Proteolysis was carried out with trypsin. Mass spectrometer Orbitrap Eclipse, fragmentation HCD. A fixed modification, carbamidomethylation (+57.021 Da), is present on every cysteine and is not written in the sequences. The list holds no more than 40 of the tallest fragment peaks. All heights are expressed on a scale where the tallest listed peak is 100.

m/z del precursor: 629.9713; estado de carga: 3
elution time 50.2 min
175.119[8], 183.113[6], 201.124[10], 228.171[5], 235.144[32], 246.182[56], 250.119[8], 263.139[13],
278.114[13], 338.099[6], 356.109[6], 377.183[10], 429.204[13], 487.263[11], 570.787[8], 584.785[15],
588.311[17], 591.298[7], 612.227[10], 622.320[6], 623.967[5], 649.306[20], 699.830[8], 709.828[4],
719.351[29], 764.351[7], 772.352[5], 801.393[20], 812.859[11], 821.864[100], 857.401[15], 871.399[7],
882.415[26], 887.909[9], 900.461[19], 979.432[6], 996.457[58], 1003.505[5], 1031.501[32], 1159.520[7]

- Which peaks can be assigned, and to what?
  [(821.864, "b14²⁺"), (246.182, "y2"), (1031.501, "b9"), (801.393, "b7"), (649.306, "b11²⁺"), (900.461, "b8"), (857.401, "y7"), (584.785, "b10²⁺"), (429.204, "y7²⁺"), (812.859, "b14-H2O²⁺"), (887.909, "y15²⁺"), (699.830, "b12²⁺"), (764.351, "b13²⁺"), (591.298, "y5"), (871.399, "b15²⁺"), (1003.505, "a9"), (623.967, "precursor-H2O³⁺"), (228.171, "y2-H2O")]

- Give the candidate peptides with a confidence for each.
  LGLMRDDVMHETEDVK - 0.99

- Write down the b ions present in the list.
  b7, b8, b9, b10, b11, b12, b13, b14 and b15.